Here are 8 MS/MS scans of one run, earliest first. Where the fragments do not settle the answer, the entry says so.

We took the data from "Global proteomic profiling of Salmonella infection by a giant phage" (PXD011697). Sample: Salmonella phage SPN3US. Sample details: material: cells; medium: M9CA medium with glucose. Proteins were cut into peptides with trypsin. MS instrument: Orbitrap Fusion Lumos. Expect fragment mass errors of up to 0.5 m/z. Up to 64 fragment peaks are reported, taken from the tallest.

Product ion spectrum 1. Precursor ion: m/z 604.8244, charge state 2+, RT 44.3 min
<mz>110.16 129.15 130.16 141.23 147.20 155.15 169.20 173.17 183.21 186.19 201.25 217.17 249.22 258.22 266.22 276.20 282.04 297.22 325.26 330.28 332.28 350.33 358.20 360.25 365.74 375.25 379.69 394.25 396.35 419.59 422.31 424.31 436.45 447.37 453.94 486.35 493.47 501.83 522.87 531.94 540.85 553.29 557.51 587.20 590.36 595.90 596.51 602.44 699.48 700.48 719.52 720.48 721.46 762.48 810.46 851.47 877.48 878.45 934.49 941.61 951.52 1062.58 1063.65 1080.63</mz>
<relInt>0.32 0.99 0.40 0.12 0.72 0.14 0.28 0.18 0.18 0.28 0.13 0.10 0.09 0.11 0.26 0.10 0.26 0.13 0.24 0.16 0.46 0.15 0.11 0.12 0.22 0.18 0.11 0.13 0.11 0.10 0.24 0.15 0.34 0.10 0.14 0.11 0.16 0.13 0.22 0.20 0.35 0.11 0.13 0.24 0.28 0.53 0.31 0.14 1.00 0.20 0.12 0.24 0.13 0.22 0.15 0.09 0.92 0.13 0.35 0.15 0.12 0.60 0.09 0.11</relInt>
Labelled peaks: 147.20: y1 +K | 332.28: y3 +GK | 447.37: y4 +D | 183.21: b2 +[Delta:H(2)C(2)]-VG | 330.28: b3 +F | 486.35: b4 +R | 762.48: b6 +FE | 877.48: b7 +D | 934.49: b8 +G | 1062.58: b9 +K | 129.15: y1-H2O | 258.22: y2-NH3 | 155.15: a2 | 595.90: prec-H2O^2 | 878.45: b7 13C | 1063.65: b9 13C
Top candidate: [Delta:H(2)C(2)]-VGFRFEDGKK [80%]; alternatively other [20%]

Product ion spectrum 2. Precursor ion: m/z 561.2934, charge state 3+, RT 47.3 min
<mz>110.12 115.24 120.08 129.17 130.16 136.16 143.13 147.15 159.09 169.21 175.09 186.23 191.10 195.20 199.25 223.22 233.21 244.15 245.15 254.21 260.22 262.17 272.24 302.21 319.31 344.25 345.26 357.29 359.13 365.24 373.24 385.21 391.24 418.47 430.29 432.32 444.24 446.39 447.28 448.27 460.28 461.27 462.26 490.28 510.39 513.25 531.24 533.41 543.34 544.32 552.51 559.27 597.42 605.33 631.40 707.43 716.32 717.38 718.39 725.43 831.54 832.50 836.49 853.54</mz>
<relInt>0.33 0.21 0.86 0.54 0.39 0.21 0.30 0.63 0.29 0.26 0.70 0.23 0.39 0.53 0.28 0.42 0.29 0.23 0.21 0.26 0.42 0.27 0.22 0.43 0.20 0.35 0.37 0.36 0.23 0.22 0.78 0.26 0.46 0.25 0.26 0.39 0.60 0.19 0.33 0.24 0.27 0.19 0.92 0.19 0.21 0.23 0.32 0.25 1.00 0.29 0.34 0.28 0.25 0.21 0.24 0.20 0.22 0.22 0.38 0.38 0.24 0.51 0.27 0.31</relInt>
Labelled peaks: 147.15: y1 +K | 260.22: y2 +L | 510.39: y4 +HL | 597.42: y5 +S | 725.43: y6 +Q | 853.54: y7 +Q | 302.21: b2 +[Acetyl]-MQ | 444.24: b4 +AA | 531.24: b5 +S | 716.32: b7 +GQ | 543.34: b10^2 +LQQ | 129.17: y1-H2O | 707.43: y6-H2O | 836.49: y7-NH3 | 418.47: y7-H2O^2 | 513.25: b5-H2O | 345.26: a3 | 373.24: b3 or y3 | 110.12: imm. H
Top candidate: [Acetyl]-MQAASGQLQQSHLLK [90%]
Chemical formula: C71H120N22O23S; Precursor error: -2.0 ppm

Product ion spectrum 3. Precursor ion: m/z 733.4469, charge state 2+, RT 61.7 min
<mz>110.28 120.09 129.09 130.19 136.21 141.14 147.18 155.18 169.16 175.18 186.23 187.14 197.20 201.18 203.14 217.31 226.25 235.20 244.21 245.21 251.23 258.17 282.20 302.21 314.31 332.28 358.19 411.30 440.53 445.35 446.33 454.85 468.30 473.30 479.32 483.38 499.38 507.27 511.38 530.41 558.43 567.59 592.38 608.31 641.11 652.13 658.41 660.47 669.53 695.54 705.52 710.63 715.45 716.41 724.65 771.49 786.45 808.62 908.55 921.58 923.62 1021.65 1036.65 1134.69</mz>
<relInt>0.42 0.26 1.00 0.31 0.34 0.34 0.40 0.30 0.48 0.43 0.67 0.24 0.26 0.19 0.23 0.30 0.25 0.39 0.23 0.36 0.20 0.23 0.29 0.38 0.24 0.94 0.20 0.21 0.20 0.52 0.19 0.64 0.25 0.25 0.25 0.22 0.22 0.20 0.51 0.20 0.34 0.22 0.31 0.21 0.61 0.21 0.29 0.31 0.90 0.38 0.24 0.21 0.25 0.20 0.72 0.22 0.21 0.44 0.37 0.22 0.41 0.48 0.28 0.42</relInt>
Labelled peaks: 147.18: y1 +K | 332.28: y2 +K[Carbamidomethyl] | 445.35: y3 +L | 558.43: y4 +L | 695.54: y5 +H | 808.62: y6 +L | 923.62: y7 +D | 1036.65: y8 +I | 592.38: y9^2 +F | 641.11: y10^2 +P | 669.53: y11^2 +G | 186.23: b2 +KG | 658.41: b6 | 771.49: b7 +L | 908.55: b8 +H | 454.85: b8^2 | 1021.65: b9 +L | 511.38: b9^2 | 1134.69: b10 +L | 129.09: y1-H2O | 314.31: y2-H2O | 169.16: b2-NH3 | 660.47: b11^2 or y11-H2O^2 | 724.65: prec-H2O^2 | 110.28: imm. H | 120.09: imm. F | 446.33: y3 13C
Top candidate: KGPFIDLHLLK[Carbamidomethyl]K [90%]
Chemical formula: C70H116N18O16; Precursor error: -1.7 ppm

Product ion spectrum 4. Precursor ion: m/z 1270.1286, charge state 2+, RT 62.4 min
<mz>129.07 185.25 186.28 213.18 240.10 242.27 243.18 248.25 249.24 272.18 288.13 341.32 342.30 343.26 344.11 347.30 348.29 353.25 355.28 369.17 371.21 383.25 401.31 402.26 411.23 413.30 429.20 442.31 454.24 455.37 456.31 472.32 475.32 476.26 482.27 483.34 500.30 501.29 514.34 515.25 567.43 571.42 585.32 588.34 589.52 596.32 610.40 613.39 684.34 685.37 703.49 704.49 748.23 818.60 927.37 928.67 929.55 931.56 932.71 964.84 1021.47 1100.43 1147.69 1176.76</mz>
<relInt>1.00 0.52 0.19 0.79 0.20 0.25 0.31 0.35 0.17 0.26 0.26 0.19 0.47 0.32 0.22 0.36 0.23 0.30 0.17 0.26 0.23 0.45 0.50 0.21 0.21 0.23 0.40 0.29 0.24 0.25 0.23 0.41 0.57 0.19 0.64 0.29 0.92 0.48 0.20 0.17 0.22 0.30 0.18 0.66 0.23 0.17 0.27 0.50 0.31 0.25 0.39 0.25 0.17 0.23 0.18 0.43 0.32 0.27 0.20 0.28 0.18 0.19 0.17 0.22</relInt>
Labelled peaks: 248.25: y2 +TK | 347.30: y3 +V | 475.32: y4 +K | 588.34: y5 +L | 703.49: y6 +D | 818.60: y7 +D | 931.56: y8 +I | 928.67: y17^2 | 213.18: b2 +VL | 342.30: b3 +E | 429.20: b4 +S | 500.30: b5 +A | 613.39: b6 +I | 684.34: b7 +A | 129.07: y1-H2O | 571.42: y5-NH3 | 411.23: b4-H2O | 482.27: b5-H2O | 185.25: a2 | 472.32: a5 | 585.32: a6 | 476.26: y4 13C | 589.52: y5 13C | 932.71: y8 13C
Top candidate: VLESAIANAEHN[Deamidated]DGADIDDLKVTK [60%]; alternatively VLESAIAN[Deamidated]AEHNDGADIDDLKVTK [25%]; alternatively other [15%]
The site of the modification is ambiguous.

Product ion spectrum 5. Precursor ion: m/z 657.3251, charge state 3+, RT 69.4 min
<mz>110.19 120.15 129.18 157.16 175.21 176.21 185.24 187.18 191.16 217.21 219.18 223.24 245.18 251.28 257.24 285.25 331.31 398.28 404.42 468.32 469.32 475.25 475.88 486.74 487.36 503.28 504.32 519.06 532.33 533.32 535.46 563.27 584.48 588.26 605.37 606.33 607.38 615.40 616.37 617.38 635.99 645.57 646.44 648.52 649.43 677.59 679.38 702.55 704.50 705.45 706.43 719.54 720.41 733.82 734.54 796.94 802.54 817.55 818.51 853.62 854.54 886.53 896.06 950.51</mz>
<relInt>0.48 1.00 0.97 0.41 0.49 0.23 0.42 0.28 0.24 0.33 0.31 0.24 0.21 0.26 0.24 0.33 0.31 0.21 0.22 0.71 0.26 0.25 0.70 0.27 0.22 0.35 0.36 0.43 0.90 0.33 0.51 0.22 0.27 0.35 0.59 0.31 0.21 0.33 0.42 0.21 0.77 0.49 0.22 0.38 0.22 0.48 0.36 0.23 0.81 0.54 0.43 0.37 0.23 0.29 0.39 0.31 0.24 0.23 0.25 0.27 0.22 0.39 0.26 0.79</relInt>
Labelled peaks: 175.21: y1 +R | 532.33: y4 +PLM[Oxidation] | 679.38: y5 +F | 404.42: y6^2 +K | 519.06: y9^2 +GGD | 677.59: y12^2 +TTD | 733.82: y13^2 +I | 802.54: y14^2 +H | 535.46: y14^3 | 584.48: y15^3 +F | 219.18: b2 +FA | 503.28: b4 +FH | 616.37: b5 +I | 818.51: b7 +TT | 719.54: b13^2 | 157.16: y1-H2O | 486.74: b9-H2O^2 | 191.16: a2 | 475.25: a4 | 110.19: imm. H | 120.15: imm. F | 533.32: y4 13C | 617.38: b5 13C
Top candidate: FAFHITTDGGDKFPLM[Oxidation]R isolated at M+1 [99%]
Chemical formula: C90H133N23O25S; Species: Salmonella phage

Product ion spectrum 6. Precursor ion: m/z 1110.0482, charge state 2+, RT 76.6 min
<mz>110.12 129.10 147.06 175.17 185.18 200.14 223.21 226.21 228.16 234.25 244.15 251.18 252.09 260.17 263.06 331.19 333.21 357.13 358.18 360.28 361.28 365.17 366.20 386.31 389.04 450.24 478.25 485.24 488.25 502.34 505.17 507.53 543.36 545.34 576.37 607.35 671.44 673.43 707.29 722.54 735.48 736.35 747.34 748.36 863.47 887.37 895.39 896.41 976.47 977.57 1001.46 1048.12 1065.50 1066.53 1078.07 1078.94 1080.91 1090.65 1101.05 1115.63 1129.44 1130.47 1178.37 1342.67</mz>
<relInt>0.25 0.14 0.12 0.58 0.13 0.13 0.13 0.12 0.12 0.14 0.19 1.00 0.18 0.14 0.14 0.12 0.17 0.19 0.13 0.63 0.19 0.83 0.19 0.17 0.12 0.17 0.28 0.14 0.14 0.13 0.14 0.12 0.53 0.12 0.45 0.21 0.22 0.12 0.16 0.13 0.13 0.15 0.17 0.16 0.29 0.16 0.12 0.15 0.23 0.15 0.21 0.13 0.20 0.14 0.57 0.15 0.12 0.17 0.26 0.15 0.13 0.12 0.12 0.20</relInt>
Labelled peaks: 175.17: y1 +R | 360.28: y3 +GK | 576.37: y5 +TD | 748.36: y7 +GD | 895.39: y8 +F | 1129.44: y10 +SM[Oxidation] | 251.18: b2 +LH | 365.17: b3 +N | 478.25: b4 +I | 607.35: b5 +E | 735.48: b6 +Q | 863.47: b7 +Q | 976.47: b8 +L | 545.34: b9^2 +L | 223.21: a2 | 450.24: a4 | 110.12: imm. H | 361.28: y3 13C | 366.20: b3 13C | 977.57: b8 13C
Top candidate: LHNIEQQLLSM[Oxidation]FGDTDGKR isolated at M+1 [99%]
Chemical formula: C94H152N28O32S

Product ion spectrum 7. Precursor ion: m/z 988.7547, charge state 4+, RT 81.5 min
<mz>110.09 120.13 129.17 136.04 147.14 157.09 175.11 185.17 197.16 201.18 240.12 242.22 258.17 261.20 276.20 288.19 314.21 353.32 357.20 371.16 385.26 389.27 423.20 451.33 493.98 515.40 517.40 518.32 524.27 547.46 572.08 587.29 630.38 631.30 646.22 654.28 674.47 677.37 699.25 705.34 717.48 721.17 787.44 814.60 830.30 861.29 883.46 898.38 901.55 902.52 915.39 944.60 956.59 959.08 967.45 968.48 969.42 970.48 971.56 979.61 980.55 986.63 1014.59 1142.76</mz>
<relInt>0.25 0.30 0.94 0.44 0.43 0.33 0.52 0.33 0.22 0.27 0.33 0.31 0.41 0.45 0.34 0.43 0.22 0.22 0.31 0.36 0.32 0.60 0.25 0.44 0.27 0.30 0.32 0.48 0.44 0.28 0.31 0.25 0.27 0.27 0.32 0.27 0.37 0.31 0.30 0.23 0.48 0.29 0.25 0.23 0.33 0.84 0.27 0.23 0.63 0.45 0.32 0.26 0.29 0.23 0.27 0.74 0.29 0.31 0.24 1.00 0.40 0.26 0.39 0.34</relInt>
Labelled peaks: 175.11: y1 +R | 587.29: y4 +HFK | 674.47: y5 +S | 787.44: y6 +L | 915.39: y7 +Q | 986.63: y8 +A | 493.98: y8^2 | 861.29: y21^3 | 517.40: b5 | 717.48: b7 +SI | 901.55: b9 +LA | 451.33: b9^2 | 1014.59: b10 +I | 1142.76: b12 +AG | 572.08: b12^2 | 944.60: b18^2 | 705.34: b20^3 +KP | 157.09: y1-H2O | 883.46: b9-H2O | 110.09: imm. H | 120.13: imm. F | 136.04: imm. Y | 902.52: b9 13C
Top candidate: KTSSLSILAIAGVEPYQEKPGEEYMNEAQLSHFKR isolated at M+1 [98%]
Chemical formula: C175H276N46O56S

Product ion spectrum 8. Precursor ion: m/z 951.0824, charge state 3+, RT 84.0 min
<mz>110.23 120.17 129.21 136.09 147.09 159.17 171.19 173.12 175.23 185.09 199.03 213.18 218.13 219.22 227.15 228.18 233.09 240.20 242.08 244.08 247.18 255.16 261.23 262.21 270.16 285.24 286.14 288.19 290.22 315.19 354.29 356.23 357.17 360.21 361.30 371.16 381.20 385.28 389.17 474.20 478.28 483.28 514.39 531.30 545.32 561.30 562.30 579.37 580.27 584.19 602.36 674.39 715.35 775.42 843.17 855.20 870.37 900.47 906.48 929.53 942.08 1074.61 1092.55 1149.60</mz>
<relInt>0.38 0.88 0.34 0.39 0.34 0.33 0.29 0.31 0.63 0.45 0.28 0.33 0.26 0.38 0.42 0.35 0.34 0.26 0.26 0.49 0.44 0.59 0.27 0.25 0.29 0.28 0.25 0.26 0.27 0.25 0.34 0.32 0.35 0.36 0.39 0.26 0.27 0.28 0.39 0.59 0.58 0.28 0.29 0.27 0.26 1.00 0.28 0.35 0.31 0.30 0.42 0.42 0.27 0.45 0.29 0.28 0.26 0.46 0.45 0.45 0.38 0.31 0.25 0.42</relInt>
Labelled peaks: 175.23: y1 +R | 290.22: y2 +D | 361.30: y3 +A | 474.20: y4 +L | 561.30: y5 +S | 674.39: y6 +L | 775.42: y7 +T | 906.48: y8 +M | 1092.55: y10 +GE | 1149.60: y11 +G | 247.18: b2 +FV | 360.21: b3 +L | 219.22: a2 | 120.17: imm. F | 562.30: y5 13C
Top candidate: FVLM[Oxidation]NTEEQDC[Carbamidomethyl]GFNGGEMTLSLADR isolated at M+1 [65%]; alternatively FVLM[Oxidation]NTEEQDC[Carbamidomethyl]GFN[Deamidated]GGEMTLSLADR [25%]; alternatively FVLM[Oxidation]N[Deamidated]TEEQDC[Carbamidomethyl]GFNGGEMTLSLADR [5%]
The 1 Da shift has two readings: isotope or deamidation.